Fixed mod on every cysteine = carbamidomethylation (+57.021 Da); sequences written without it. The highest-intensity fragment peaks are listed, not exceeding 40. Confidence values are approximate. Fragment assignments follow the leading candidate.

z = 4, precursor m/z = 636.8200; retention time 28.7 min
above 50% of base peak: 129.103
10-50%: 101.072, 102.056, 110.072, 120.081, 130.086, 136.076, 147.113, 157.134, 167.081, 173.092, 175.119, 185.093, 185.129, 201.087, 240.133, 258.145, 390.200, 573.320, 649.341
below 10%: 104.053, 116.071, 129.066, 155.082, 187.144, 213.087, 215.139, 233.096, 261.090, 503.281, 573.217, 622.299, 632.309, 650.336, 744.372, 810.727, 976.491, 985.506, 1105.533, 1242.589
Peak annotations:
- 147.113: y1
- 390.200: y3
- 503.281: y4
- 976.491: y8
- 1105.533: y9
- 1242.589: y10
- 985.506: y16++
- 810.727: y20+++
- 185.129: b2
- 129.103: y1-H2O
- 130.086: y1-NH3
- 258.145: y2-H2O
- 157.134: a2
- 632.309: parent-NH3++++
- 101.072: immonium Q
- 102.056: immonium E
- 104.053: immonium M
- 110.072: immonium H
Sequence: IAEMETQKEKIHEDTKEINEK picked at isotope +1 (85%); alternatively IAEMETQ(+0.98)KEKIHEDTKEINEK (5%)
Molecular formula: C107H179N29O40S | Protein: Structural maintenance of chromosomes protein 4 (SMC4, Q9NTJ3) | Location: 334-354 | Taxon: Homo sapiens | Measured neutral mass: 2543.251 Da (M+1 peak) | Stretches of unproven order: E3-E5, T6-I11, D14-E17, N19-E20

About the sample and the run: organism=Homo sapiens. Sample details: material: peripheral blood mononuclear cells; treatment: untreated control; extract: cytoplasmic proteins; method: LC-MS/MS, Q Exactive. Proteins were proteolysed with trypsin. Frag. method: HCD.